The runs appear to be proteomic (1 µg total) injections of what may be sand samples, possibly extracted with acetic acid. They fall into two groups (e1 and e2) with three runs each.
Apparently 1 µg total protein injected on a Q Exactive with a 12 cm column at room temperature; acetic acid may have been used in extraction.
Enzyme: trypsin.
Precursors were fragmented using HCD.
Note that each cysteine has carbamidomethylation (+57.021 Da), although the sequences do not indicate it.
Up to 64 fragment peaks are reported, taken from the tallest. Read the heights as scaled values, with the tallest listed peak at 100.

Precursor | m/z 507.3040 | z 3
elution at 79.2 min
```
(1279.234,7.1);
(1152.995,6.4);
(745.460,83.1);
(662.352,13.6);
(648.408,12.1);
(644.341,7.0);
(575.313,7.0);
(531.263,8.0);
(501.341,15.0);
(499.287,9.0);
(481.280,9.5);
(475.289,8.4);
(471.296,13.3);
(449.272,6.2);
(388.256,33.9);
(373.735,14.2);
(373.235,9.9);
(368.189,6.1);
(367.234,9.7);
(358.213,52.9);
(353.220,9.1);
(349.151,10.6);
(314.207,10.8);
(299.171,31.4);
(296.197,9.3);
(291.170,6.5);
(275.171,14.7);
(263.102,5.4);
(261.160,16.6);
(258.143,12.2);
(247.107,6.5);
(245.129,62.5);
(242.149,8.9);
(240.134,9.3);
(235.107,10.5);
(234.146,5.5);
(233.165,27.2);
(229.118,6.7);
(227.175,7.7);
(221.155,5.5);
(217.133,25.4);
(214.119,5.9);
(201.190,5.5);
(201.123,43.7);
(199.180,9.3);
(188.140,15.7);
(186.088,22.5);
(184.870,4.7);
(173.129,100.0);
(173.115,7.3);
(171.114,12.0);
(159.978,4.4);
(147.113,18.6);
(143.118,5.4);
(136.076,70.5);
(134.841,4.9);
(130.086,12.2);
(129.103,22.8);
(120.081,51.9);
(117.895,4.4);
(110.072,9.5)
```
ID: SIIGQYLPFILQK, very strong
PTMs: none | Elemental formula: C74H118N16O18 | Monoisotopic mass: 1518.8810 Da | Explained intensity: 82% | Cleavages seen: 10 of 12 | Neutral mass: 1518.890 Da | Order not fixed by the main ion series: S1-I2, G4-Q5
Assignments: 120.081 imm F | 129.103 y1-H2O | 130.086 y1-NH3 | 136.076 imm Y | 143.118 int IG-CO | 147.113 y1 | 171.114 int IG | 173.129 a2 | 186.088 int GQ | 199.180 int II-CO | 201.123 b2 | 217.133 int PF-CO | 227.175 int II | 233.165 int FI-CO | 242.149 int LQ | 245.129 int PF | 258.143 y2-NH3 | 261.160 int FI | 275.171 y2 | 296.197 b3-H2O | 299.171 int IGQ | 314.207 b3 | 349.151 int GQY | 353.220 b4-H2O | 358.213 int LPF | 373.235 y6++ | 388.256 y3 | 471.296 a5 | 481.280 b5-H2O | 499.287 b5 | 501.341 y4 | 644.341 b6-H2O | 648.408 y5 | 662.352 b6 | 745.460 y6